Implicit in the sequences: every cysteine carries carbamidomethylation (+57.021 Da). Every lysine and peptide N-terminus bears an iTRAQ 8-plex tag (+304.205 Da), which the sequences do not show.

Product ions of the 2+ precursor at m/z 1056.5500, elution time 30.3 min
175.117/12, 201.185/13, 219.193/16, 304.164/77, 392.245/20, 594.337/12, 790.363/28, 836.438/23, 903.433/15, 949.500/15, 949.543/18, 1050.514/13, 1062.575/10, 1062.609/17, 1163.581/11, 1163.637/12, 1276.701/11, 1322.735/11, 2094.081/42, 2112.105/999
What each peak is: y1 at 175.117; y2 at 304.164; y7 at 790.363; y9 at 1050.514; y11 at 1276.701; b1 at 392.245; b3 at 594.337; b6 at 836.438; b7 at 949.543; b8 at 1062.609
ID: STTGGQILFLSGQVDER
Assignment confidence: 99%
Close rivals: n/a
Chemical formula: C84[13C]7H150N25[15N]O31
Calculated monoisotopic mass: 2111.1166 Da
Precursor mass error: -14.7 ppm
Matched intensity: 17%
Backbone bonds with an ion: 8 of 16
Observed mass: 2111.085 Da

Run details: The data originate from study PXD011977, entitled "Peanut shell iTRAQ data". Taxon: Arachis hypogaea. Sample conditions: run type: fraction series; material: shell; extract: high-pH reversed-phase peptide fraction; itraq channels: mixed treatment conditions. Proteolysis: trypsin. Data were collected on TripleTOF 5600.